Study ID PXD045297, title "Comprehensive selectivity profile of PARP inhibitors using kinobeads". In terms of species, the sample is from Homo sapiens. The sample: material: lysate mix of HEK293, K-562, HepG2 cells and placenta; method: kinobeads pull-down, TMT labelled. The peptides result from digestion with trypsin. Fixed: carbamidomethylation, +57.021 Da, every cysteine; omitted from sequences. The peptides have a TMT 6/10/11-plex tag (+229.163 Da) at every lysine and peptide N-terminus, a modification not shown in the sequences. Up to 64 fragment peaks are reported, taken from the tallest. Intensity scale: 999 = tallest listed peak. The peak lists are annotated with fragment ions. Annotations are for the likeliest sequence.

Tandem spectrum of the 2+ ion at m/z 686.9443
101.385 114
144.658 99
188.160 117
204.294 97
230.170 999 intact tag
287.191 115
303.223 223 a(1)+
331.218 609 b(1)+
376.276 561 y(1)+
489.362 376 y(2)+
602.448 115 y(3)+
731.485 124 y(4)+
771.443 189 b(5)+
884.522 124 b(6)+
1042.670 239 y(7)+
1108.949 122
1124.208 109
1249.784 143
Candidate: TPTLEILK
Match confidence: near certain
Modifications: only the fixed ones
Chemical formula: C58[13C]8H115N11[15N]2O17
Theoretical neutral mass: 1371.8743 Da
Intensity explained: 80%
Backbone bonds with an ion: 5 of 7
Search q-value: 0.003
Source protein: Tyrosine-protein kinase Fes/Fps (FES, P07332)
Residues: 421-428
Taxon: Homo sapiens
Observed mass: 1371.874 Da
Order not fixed by the main ion series: P2-L4